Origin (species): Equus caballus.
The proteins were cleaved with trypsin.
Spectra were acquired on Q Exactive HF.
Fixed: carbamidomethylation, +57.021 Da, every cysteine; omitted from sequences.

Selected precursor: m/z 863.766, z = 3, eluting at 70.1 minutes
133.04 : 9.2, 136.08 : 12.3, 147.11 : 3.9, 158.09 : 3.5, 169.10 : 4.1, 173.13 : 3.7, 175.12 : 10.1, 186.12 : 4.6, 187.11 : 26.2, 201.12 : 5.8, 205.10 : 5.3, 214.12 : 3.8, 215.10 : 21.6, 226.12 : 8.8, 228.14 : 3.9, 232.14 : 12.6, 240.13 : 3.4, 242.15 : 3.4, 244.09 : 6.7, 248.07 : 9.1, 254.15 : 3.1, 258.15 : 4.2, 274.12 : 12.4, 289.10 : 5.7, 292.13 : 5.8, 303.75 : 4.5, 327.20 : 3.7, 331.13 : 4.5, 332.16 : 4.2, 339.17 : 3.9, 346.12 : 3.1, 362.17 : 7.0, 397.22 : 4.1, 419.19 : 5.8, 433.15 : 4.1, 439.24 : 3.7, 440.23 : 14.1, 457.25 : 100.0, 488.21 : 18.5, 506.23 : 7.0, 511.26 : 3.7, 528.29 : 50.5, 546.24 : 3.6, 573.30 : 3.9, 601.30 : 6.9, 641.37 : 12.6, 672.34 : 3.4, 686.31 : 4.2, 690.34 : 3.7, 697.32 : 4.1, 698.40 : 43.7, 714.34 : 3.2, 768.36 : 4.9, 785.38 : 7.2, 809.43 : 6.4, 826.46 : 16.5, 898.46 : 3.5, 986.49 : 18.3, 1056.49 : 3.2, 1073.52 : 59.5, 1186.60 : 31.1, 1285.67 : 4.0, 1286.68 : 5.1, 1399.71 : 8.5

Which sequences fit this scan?
DVFGSIAGSDQLNVISCQGLAPQGR - 99%

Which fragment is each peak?
133.04 = imm. C(cam); 158.09 = y1-NH3; 169.10 = internal AP; 173.13 = internal SI-CO; 175.12 = y1; 186.12 = internal NV-CO; 187.11 = a2; 201.12 = internal SI; 205.10 = internal FG; 214.12 = internal NV; 215.10 = b2; 226.12 = internal PQ; 228.14 = internal LN; 232.14 = y2; 240.13 = internal GSI-H2O; 242.15 = internal QL; 244.09 = internal DQ; 248.07 = internal SC; 258.15 = internal GSI; 274.12 = internal FGS-H2O; 289.10 = internal CQ; 292.13 = internal FGS; 327.20 = internal LNV; 331.13 = internal SDQ; 346.12 = internal CQG; 362.17 = b3; 419.19 = b4; 433.15 = internal SCQG; 439.24 = y4-H2O; 440.23 = y4-NH3; 457.25 = y4; 488.21 = b5-H2O; 506.23 = b5; 511.26 = y5-NH3; 528.29 = y5; 601.30 = b6-H2O; 641.37 = y6; 672.34 = b7-H2O; 690.34 = b7; 698.40 = y7; 809.43 = y8-NH3; 826.46 = y8; 986.49 = y9; 1056.49 = y10-NH3; 1073.52 = y10; 1186.60 = y11; 1285.67 = y12; 1286.68 = y12 13C; 1399.71 = y13

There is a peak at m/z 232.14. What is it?
m/z 232.14 corresponds to y2, i.e. the last 2 residues (GR), charge 1+.